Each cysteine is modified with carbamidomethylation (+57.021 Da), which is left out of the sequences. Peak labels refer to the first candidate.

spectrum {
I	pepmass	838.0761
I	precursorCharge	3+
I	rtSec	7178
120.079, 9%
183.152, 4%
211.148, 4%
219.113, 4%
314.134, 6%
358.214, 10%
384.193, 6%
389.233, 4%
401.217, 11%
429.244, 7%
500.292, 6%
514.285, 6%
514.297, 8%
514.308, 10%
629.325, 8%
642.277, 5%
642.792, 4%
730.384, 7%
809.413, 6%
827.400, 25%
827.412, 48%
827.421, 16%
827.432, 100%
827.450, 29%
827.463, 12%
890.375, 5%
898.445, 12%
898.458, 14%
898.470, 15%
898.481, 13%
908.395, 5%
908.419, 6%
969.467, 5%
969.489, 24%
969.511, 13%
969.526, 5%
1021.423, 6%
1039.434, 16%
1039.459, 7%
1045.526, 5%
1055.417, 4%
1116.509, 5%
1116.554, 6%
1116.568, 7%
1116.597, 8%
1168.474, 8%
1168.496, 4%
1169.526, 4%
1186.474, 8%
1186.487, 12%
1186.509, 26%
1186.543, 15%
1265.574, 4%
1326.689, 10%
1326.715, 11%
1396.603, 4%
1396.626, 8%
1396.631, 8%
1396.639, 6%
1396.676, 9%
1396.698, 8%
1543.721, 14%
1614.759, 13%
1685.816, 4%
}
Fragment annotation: F immonium = 120.079; internal PTD = 314.134; internal FPI = 358.214; y_3-NH3 = 384.193; y_3 = 401.217; y_4 = 514.297; y_5 = 629.325; y_6 = 730.384; y_7-H2O = 809.413; y_7 = 827.421; b_8-H2O = 890.375; y_8 = 898.458; b_8 = 908.395; y_9 = 969.511; b_9-H2O = 1021.423; b_9 = 1039.434; y_10 = 1116.568; b_10-H2O = 1168.496; b_10 = 1186.509; b_11-H2O = 1265.574; y_12 = 1326.715; b_12 = 1396.639; b_13 = 1543.721; b_14 = 1614.759; b_15 = 1685.816
Interpretation: LSASYEEQMFPIFAAPTDIPER (confidence 99%)
Mods: none; Calculated monoisotopic mass: 2511.1992 Da; Precursor mass error: +2.9 ppm; Matched intensity: 33%; Protein's organism: Fasciola hepatica; Order not shown by the fragments: L1-Q8, P11-I12, P20-R22

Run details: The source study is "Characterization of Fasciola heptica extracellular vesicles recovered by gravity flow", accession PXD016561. Organism: Fasciola hepatica. Sample conditions: material: extracellular vesicles from excretory-secretory products; time: adult stage, 5 h culture; extract: gravity flow dialysis isolation. Protein cleavage by trypsin.